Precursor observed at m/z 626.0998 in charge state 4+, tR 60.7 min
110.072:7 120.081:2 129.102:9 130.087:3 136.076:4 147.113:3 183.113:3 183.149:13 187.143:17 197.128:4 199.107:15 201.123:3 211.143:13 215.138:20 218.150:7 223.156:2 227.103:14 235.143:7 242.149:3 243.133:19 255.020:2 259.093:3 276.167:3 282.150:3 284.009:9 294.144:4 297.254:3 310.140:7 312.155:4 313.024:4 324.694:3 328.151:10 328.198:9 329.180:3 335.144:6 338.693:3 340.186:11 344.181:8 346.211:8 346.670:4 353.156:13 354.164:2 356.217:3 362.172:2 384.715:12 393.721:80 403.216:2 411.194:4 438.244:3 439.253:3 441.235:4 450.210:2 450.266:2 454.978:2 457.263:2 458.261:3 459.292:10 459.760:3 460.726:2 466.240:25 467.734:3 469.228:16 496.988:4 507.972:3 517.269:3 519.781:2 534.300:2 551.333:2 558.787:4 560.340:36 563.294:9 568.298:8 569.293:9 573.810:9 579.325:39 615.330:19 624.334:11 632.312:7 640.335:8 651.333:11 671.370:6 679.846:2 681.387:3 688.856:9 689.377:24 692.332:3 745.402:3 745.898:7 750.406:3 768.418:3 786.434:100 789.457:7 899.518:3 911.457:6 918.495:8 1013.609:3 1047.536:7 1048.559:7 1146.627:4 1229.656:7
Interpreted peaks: 110.072 -> imm. H; 129.102 -> y(1)-H2O; 130.087 -> y(1)-NH3; 147.113 -> y(1); 183.149 -> internal IP-CO; 187.143 -> internal TL-CO; 197.128 -> internal TL-H2O; 199.107 -> internal PE-CO; 201.123 -> y(2)-NH3; 211.143 -> internal IP; 215.138 -> internal TL; 218.150 -> y(2); 227.103 -> internal PE; 242.149 -> internal LQ; 243.133 -> internal LE; 259.093 -> internal EE; 310.140 -> internal PET-H2O; 328.151 -> internal PET; 328.198 -> y(3)-H2O; 329.180 -> y(3)-NH3; 335.144 -> b(3)-H2O; 338.693 -> b(6)^2; 340.186 -> internal PLE; 344.181 -> internal TLE; 346.211 -> y(3); 353.156 -> b(3); 356.217 -> internal LEL; 384.715 -> y(7)-H2O^2; 393.721 -> y(7)^2; 438.244 -> a(4); 441.235 -> internal LPET; 450.266 -> y(8)^2; 457.263 -> internal TLEL; 459.292 -> y(4); 459.760 -> b(8)^2; 466.240 -> b(4); 469.228 -> internal PLEE; 551.333 -> a(5); 560.340 -> y(5); 568.298 -> internal PLEEV; 569.293 -> internal PETLQ; 573.810 -> b(10)^2; 579.325 -> b(5); 615.330 -> b(11)-H2O^2; 624.334 -> b(11)^2; 671.370 -> y(6)-H2O; 689.377 -> y(6); 745.402 -> b(13)^2; 768.418 -> y(7)-H2O; 786.434 -> y(7); 789.457 -> b(7); 899.518 -> y(8); 918.495 -> b(8); 1047.536 -> b(9); 1146.627 -> b(10); 1229.656 -> b(11)-H2O
Candidate: SQHIIPLEEVTLELLPETLQAK 99%
Calculated mass: 2500.3789 Da; Error: -3.5 ppm; Backbone bonds with an ion: 18 of 21; Species: Homo sapiens; Observed mass: 2500.370 Da; Stretches of unproven order: S1-H3, L12-E13

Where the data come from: Source species: Homo sapiens. Proteins were proteolysed with trypsin. MS2 fragmentation method: HCD.